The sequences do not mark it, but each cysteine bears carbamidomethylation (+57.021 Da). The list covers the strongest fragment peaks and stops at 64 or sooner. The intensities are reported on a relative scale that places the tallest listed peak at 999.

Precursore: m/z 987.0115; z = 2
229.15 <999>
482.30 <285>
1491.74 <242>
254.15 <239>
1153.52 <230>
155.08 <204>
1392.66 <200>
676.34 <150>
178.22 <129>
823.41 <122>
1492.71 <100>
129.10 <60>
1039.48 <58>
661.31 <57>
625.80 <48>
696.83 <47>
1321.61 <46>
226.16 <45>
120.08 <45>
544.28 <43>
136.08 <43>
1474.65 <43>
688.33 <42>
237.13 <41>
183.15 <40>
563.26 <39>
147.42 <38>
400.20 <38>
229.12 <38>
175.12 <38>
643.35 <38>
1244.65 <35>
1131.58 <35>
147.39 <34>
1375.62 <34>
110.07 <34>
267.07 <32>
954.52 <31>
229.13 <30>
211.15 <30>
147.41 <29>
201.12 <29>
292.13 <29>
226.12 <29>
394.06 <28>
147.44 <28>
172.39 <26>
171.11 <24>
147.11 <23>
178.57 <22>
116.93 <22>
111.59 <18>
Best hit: VHYYIFTDNPAAVPGVPL
Confidence: confident
Monoisotopic mass: 1972.0094 Da
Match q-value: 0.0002
Measured neutral mass: 1972.008 Da
Termini: one end was not made by the enzyme
Fragment annotation: 110.07 [imm. H], 120.08 [imm. F], 136.08 [imm. Y], 155.08 [internal PG], 171.11 [internal AV], 211.15 [y2-H2O+], 229.15 [y2+], 237.13 [b2+], 254.15 [internal VPG], 400.20 [b3+], 482.30 [y5+], 563.26 [b4+], 625.80 [b10++], 661.31 [b11++], 676.34 [b5+], 688.33 [b12-NH3++], 696.83 [b12++], 823.41 [b6+], 1039.48 [b8+], 1153.52 [b9+], 1321.61 [b11+], 1375.62 [b12-NH3+], 1392.66 [b12+], 1491.74 [b13+]

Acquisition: Experimental condition: run type: standard; material: synthetic tryptic peptide pool. The instrument in this experiment was Orbitrap Fusion ETD; ions were fragmented by HCD. Source: synthetic peptides.